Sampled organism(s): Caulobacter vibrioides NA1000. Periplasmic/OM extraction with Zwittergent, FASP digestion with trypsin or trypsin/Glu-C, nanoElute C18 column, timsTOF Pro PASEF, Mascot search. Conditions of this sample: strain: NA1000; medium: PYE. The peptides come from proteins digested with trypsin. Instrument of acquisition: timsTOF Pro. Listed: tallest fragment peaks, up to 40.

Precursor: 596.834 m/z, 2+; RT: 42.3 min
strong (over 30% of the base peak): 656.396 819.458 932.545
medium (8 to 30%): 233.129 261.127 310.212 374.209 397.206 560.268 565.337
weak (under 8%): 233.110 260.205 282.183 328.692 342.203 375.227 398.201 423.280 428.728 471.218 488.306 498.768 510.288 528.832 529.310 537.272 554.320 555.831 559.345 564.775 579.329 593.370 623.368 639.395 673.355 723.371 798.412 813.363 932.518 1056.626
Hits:
1. M[Oxidation]ILYPAIDLK - confident
Modified residues: oxidation on M1 | Intensity explained: 68% | Bonds covered: 6 of 9 | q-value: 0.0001 | Species: Caulobacter vibrioides | Measured neutral mass: 1191.653 Da | Residues the ladder does not order: M1-I2, D8-K10
Fragment ions: 233.129: a2, 261.127: b2, 282.183: internal-PAI, 310.212: b3-CH4SO, 342.203: internal-IDL, 374.209: b3, 375.227: y3, 397.206: internal-PAID, 488.306: y4, 510.288: internal-PAIDL, 537.272: b4, 559.345: y5, 656.396: y6, 819.458: y7, 932.545: y8